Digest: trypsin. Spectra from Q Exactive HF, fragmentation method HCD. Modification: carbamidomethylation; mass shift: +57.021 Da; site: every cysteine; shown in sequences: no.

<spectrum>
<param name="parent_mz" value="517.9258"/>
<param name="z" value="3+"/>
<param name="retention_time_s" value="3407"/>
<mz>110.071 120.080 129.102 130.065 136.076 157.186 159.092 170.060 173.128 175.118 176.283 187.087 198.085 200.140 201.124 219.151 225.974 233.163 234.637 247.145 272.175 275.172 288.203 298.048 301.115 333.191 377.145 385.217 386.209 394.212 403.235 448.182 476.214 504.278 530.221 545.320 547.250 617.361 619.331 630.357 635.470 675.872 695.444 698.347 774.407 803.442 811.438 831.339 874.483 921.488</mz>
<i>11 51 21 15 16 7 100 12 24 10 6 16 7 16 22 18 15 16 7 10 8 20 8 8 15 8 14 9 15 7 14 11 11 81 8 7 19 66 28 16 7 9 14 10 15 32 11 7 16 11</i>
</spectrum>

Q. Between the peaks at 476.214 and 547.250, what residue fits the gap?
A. The interval measures 71.036 and matches alanine (A), residue mass 71.037.

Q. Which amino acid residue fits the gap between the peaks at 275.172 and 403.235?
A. The difference is 128.063, which corresponds to glutamine (Q), residue mass 128.059.

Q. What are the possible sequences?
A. VFNDAMAWITQQK
Conf.: 0.99

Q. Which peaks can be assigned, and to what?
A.
275.172: y2
403.235: y3
504.278: y4
617.361: y5
803.442: y6
874.483: y7
247.145: b2
476.214: b4
547.250: b5
129.102: y1-H2O
385.217: y3-H2O
386.209: y3-NH3
530.221: b5-NH3
219.151: a2
333.191: a3
301.115: internal-NDA
377.145: internal-FND
448.182: internal-FNDA
120.080: immonium F
159.092: immonium W